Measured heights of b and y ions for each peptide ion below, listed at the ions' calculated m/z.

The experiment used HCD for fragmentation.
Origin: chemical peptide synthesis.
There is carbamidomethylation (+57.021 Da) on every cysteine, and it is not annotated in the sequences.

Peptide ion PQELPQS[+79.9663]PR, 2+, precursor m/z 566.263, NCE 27
m/z = 175.119; int = 0.110; ion = y1 | m/z = 226.119; int = 0.720; ion = b2 | m/z = 272.172; int = 0.740; ion = y2 | m/z = 332.644; int = 0.060; ion = y5++ | m/z = 355.161; int = 0.610; ion = b3 | m/z = 439.170; int = 0.070; ion = y3 | m/z = 468.245; int = 0.590; ion = b4 | m/z = 565.298; int = 0.030; ion = b5
m/z = 664.281; int = 1.000; ion = y5 | m/z = 693.357; int = 0.030; ion = b6 | m/z = 777.365; int = 0.230; ion = y6 | m/z = 906.408; int = 0.210; ion = y7 | m/z = 1034.467; int = 0.030; ion = y8

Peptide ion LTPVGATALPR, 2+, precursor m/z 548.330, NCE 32
m/z = 215.139; int = 0.100; ion = b2 | m/z = 272.172; int = 0.050; ion = y2 | m/z = 385.256; int = 0.040; ion = y3 | m/z = 441.264; int = 0.870; ion = y9++ | m/z = 456.293; int = 0.080; ion = y4 | m/z = 491.788; int = 0.050; ion = y10++ | m/z = 539.319; int = 0.030; ion = b6 | m/z = 557.341; int = 0.170; ion = y5
m/z = 628.378; int = 0.080; ion = y6 | m/z = 685.399; int = 1.000; ion = y7 | m/z = 784.468; int = 0.230; ion = y8 | m/z = 881.520; int = 0.350; ion = y9

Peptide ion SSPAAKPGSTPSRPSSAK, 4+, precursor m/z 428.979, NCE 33
m/z = 147.113; int = 0.140; ion = y1 | m/z = 175.071; int = 0.220; ion = b2 | m/z = 218.150; int = 0.030; ion = y2 | m/z = 245.137; int = 0.010; ion = y5++ | m/z = 277.156; int = 0.020; ion = y8+++ | m/z = 305.182; int = 0.020; ion = y3 | m/z = 343.161; int = 0.060; ion = b4 | m/z = 366.704; int = 0.010; ion = y7++
m/z = 391.207; int = 0.060; ion = y12+++ | m/z = 392.214; int = 0.020; ion = y4 | m/z = 415.230; int = 0.190; ion = y8++ | m/z = 433.905; int = 0.060; ion = y13+++ | m/z = 441.233; int = 0.030; ion = b14+++ | m/z = 457.584; int = 0.010; ion = y14+++ | m/z = 465.754; int = 0.050; ion = y9++ | m/z = 481.263; int = 0.200; ion = y15+++
m/z = 489.267; int = 0.110; ion = y5 | m/z = 499.255; int = 0.020; ion = b16+++ | m/z = 509.270; int = 0.040; ion = y10++ | m/z = 513.614; int = 0.230; ion = y16+++ | m/z = 537.781; int = 0.090; ion = y11++ | m/z = 586.307; int = 1.000; ion = y12++ | m/z = 612.820; int = 0.010; ion = b13++ | m/z = 639.346; int = 0.010; ion = b7
m/z = 650.354; int = 0.080; ion = y13++ | m/z = 661.347; int = 0.040; ion = b14++ | m/z = 685.873; int = 0.040; ion = y14++ | m/z = 721.392; int = 0.060; ion = y15++ | m/z = 732.400; int = 0.020; ion = y7 | m/z = 829.453; int = 0.250; ion = y8 | m/z = 930.500; int = 0.030; ion = y9 | m/z = 1017.532; int = 0.040; ion = y10
m/z = 1074.554; int = 0.060; ion = y11 | m/z = 1171.607; int = 0.080; ion = y12

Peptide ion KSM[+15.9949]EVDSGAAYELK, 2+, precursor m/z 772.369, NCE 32
m/z = 147.113; int = 0.785; ion = y1 | m/z = 216.134; int = 0.114; ion = b2 | m/z = 260.197; int = 1.000; ion = y2 | m/z = 363.170; int = 0.076; ion = b3 | m/z = 389.239; int = 0.329; ion = y3 | m/z = 461.203; int = 0.114; ion = b9++ | m/z = 496.721; int = 0.127; ion = b10++ | m/z = 552.303; int = 0.367; ion = y4
m/z = 591.281; int = 0.203; ion = b5 | m/z = 623.340; int = 0.203; ion = y5 | m/z = 642.774; int = 0.076; ion = b12++ | m/z = 694.377; int = 0.089; ion = y6 | m/z = 706.308; int = 0.203; ion = b6 | m/z = 708.322; int = 0.063; ion = y13++ | m/z = 751.398; int = 0.266; ion = y7 | m/z = 793.340; int = 0.101; ion = b7
m/z = 838.430; int = 0.608; ion = y8 | m/z = 850.361; int = 0.089; ion = b8 | m/z = 921.398; int = 0.367; ion = b9 | m/z = 953.457; int = 0.797; ion = y9 | m/z = 992.435; int = 0.873; ion = b10 | m/z = 1052.526; int = 0.418; ion = y10 | m/z = 1155.499; int = 0.228; ion = b11 | m/z = 1181.568; int = 0.291; ion = y11
m/z = 1284.541; int = 0.430; ion = b12 | m/z = 1328.604; int = 0.114; ion = y12 | m/z = 1397.625; int = 0.152; ion = b13 | m/z = 1415.636; int = 0.342; ion = y13

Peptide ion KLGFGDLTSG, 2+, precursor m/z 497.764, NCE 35
m/z = 163.071; int = 1.000; ion = y2 | m/z = 242.186; int = 0.050; ion = b2 | m/z = 264.119; int = 0.070; ion = y3 | m/z = 299.208; int = 0.040; ion = b3 | m/z = 309.666; int = 0.010; ion = b6++ | m/z = 416.732; int = 0.040; ion = b8++ | m/z = 446.276; int = 0.040; ion = b4 | m/z = 503.298; int = 0.060; ion = b5
m/z = 618.325; int = 0.500; ion = b6 | m/z = 731.409; int = 0.340; ion = b7 | m/z = 832.456; int = 0.220; ion = b8

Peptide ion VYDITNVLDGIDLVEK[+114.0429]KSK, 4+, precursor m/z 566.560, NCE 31
m/z = 147.113; int = 0.060; ion = y1 | m/z = 234.145; int = 0.030; ion = y2 | m/z = 263.139; int = 0.030; ion = b2 | m/z = 378.166; int = 0.080; ion = b3 | m/z = 473.290; int = 0.040; ion = y7++ | m/z = 486.944; int = 0.020; ion = y12+++ | m/z = 491.250; int = 0.040; ion = b4 | m/z = 530.803; int = 0.110; ion = y8++
m/z = 587.346; int = 0.050; ion = y9++ | m/z = 592.298; int = 0.030; ion = b5 | m/z = 604.378; int = 0.040; ion = y4 | m/z = 615.856; int = 0.320; ion = y10++ | m/z = 673.370; int = 1.000; ion = y11++ | m/z = 706.341; int = 0.150; ion = b6 | m/z = 729.912; int = 0.600; ion = y12++ | m/z = 733.420; int = 0.110; ion = y5
m/z = 779.446; int = 0.080; ion = y13++ | m/z = 805.409; int = 0.140; ion = b7 | m/z = 832.489; int = 0.080; ion = y6 | m/z = 836.467; int = 0.050; ion = y14++ | m/z = 886.991; int = 0.040; ion = y15++ | m/z = 945.573; int = 0.030; ion = y7 | m/z = 1060.600; int = 0.070; ion = y8

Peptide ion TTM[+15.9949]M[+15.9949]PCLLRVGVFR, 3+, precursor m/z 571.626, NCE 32
m/z = 175.119; int = 0.030; ion = y1 | m/z = 203.103; int = 0.090; ion = b2 | m/z = 350.138; int = 0.040; ion = b3 | m/z = 367.227; int = 0.010; ion = y6++ | m/z = 423.769; int = 0.030; ion = y7++ | m/z = 478.277; int = 0.030; ion = y4 | m/z = 480.311; int = 0.030; ion = y8++ | m/z = 497.173; int = 0.010; ion = b4
m/z = 560.326; int = 0.050; ion = y9++ | m/z = 577.346; int = 0.030; ion = y5 | m/z = 608.853; int = 1.000; ion = y10++ | m/z = 682.370; int = 0.310; ion = y11++ | m/z = 755.888; int = 0.170; ion = y12++ | m/z = 806.412; int = 0.010; ion = y13++

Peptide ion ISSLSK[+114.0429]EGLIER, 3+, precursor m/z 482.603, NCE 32
m/z = 175.119; int = 0.230; ion = y1 | m/z = 201.123; int = 0.320; ion = b2 | m/z = 288.155; int = 0.080; ion = b3 | m/z = 304.162; int = 0.240; ion = y2 | m/z = 401.239; int = 0.020; ion = b4 | m/z = 417.246; int = 0.490; ion = y3 | m/z = 479.769; int = 0.130; ion = y7++ | m/z = 523.285; int = 0.310; ion = y8++
m/z = 530.330; int = 0.150; ion = y4 | m/z = 579.828; int = 0.120; ion = y9++ | m/z = 587.351; int = 1.000; ion = y5 | m/z = 623.344; int = 0.060; ion = y10++ | m/z = 666.859; int = 0.130; ion = y11++ | m/z = 716.394; int = 0.950; ion = y6 | m/z = 916.473; int = 0.030; ion = b8 | m/z = 958.532; int = 0.270; ion = y7
m/z = 1029.557; int = 0.020; ion = b9 | m/z = 1045.564; int = 0.570; ion = y8 | m/z = 1158.648; int = 0.040; ion = y9

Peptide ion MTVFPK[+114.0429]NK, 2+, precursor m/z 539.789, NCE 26
m/z = 147.113; int = 0.120; ion = y1 | m/z = 233.095; int = 0.240; ion = b2 | m/z = 261.156; int = 0.060; ion = y2 | m/z = 300.677; int = 0.050; ion = y4++ | m/z = 332.164; int = 0.200; ion = b3 | m/z = 374.211; int = 0.070; ion = y5++ | m/z = 423.745; int = 0.070; ion = y6++ | m/z = 474.269; int = 0.050; ion = y7++
m/z = 479.232; int = 0.050; ion = b4 | m/z = 600.346; int = 1.000; ion = y4 | m/z = 747.415; int = 0.580; ion = y5 | m/z = 846.483; int = 0.410; ion = y6 | m/z = 947.531; int = 0.180; ion = y7

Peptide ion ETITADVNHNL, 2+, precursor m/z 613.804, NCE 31
m/z = 231.098; int = 0.340; ion = b2 | m/z = 383.204; int = 0.370; ion = y3 | m/z = 445.229; int = 0.050; ion = b4 | m/z = 497.247; int = 0.240; ion = y4 | m/z = 596.315; int = 0.170; ion = y5 | m/z = 711.342; int = 0.580; ion = y6 | m/z = 782.379; int = 0.630; ion = y7 | m/z = 883.427; int = 1.000; ion = y8
m/z = 996.511; int = 0.230; ion = y9

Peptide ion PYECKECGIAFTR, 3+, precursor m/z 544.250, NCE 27
m/z = 175.119; int = 0.030; ion = y1 | m/z = 261.123; int = 0.150; ion = b2 | m/z = 276.167; int = 0.040; ion = y2 | m/z = 390.166; int = 0.070; ion = b3 | m/z = 404.171; int = 0.050; ion = b6++ | m/z = 423.235; int = 0.110; ion = y3 | m/z = 484.186; int = 0.060; ion = b7++ | m/z = 494.272; int = 0.350; ion = y4
m/z = 512.697; int = 0.060; ion = b8++ | m/z = 541.277; int = 0.080; ion = y9++ | m/z = 550.197; int = 0.030; ion = b4 | m/z = 569.239; int = 0.050; ion = b9++ | m/z = 604.757; int = 0.020; ion = b10++ | m/z = 607.356; int = 0.050; ion = y5 | m/z = 621.292; int = 0.300; ion = y10++ | m/z = 664.378; int = 0.140; ion = y6
m/z = 678.292; int = 0.030; ion = b5 | m/z = 685.813; int = 0.630; ion = y11++ | m/z = 767.345; int = 1.000; ion = y12++ | m/z = 824.408; int = 0.150; ion = y7 | m/z = 953.451; int = 0.110; ion = y8 | m/z = 1024.386; int = 0.030; ion = b8 | m/z = 1081.546; int = 0.030; ion = y9 | m/z = 1241.577; int = 0.010; ion = y10

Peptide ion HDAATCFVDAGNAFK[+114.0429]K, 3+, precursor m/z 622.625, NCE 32
m/z = 147.113; int = 0.160; ion = y1 | m/z = 198.087; int = 0.040; ion = b4++ | m/z = 253.093; int = 0.120; ion = b2 | m/z = 324.130; int = 0.070; ion = b3 | m/z = 328.626; int = 0.060; ion = b6++ | m/z = 389.251; int = 0.430; ion = y2 | m/z = 395.167; int = 0.190; ion = b4 | m/z = 402.161; int = 0.070; ion = b7++
m/z = 451.695; int = 0.090; ion = b8++ | m/z = 496.215; int = 0.240; ion = b5 | m/z = 532.280; int = 0.090; ion = y9++ | m/z = 536.319; int = 0.350; ion = y3 | m/z = 607.356; int = 0.240; ion = y4 | m/z = 656.246; int = 1.000; ion = b6 | m/z = 665.778; int = 0.040; ion = b13++ | m/z = 721.399; int = 0.250; ion = y5
m/z = 778.421; int = 0.460; ion = y6 | m/z = 803.314; int = 0.910; ion = b7 | m/z = 849.458; int = 0.270; ion = y7 | m/z = 902.383; int = 0.130; ion = b8 | m/z = 964.485; int = 0.560; ion = y8 | m/z = 1063.553; int = 0.070; ion = y9

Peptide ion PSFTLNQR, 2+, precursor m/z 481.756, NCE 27
m/z = 175.119; int = 0.040; ion = y1 | m/z = 185.092; int = 0.450; ion = b2 | m/z = 303.178; int = 0.040; ion = y2 | m/z = 332.160; int = 0.080; ion = b3 | m/z = 389.714; int = 0.040; ion = y6++ | m/z = 417.220; int = 0.190; ion = y3 | m/z = 433.208; int = 0.070; ion = b4 | m/z = 530.305; int = 0.270; ion = y4
m/z = 546.292; int = 0.020; ion = b5 | m/z = 631.352; int = 0.540; ion = y5 | m/z = 778.421; int = 0.860; ion = y6 | m/z = 865.453; int = 1.000; ion = y7